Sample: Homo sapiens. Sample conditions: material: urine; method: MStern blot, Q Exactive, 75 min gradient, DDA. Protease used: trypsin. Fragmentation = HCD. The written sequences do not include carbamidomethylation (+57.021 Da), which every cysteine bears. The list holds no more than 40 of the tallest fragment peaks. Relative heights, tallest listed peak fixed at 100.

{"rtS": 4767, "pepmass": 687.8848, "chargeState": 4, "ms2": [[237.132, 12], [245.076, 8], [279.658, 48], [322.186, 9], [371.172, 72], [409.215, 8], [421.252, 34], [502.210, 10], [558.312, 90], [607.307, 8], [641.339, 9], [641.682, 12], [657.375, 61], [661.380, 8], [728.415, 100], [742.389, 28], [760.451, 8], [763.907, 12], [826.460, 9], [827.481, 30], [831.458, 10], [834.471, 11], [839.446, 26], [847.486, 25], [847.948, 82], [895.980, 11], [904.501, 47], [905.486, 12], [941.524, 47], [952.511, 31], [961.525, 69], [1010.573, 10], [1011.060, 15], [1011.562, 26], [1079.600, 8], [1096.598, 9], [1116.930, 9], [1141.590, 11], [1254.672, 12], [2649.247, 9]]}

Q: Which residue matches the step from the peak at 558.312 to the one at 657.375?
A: Gap: 99.063 | Match: valine (V) | Residue mass: 99.068

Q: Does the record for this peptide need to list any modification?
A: Modifications to report: none.

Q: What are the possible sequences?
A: CPLMVKVLDAVRGSPAINVAVHVFR (99%)

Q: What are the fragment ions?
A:
y6 728.415
y4 558.312
b16++ 847.948
b3 371.172
b18++ 961.525
y5 657.375
y4++ 279.658
b8 941.524
b17++ 904.501
y3 421.252
b18-H2O++ 952.511
y7 827.481
b16-NH3++ 839.446
b19++ isotope 1011.562
b19++ 1011.060
VH internal 237.132
b14++ 763.907
b17-NH3++ 895.980
b4 502.210
y19++ 1010.573
y2 322.186
b18+++ 641.339

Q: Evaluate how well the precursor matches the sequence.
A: The error is +0.4 ppm, given a calculated m/z of 687.8846.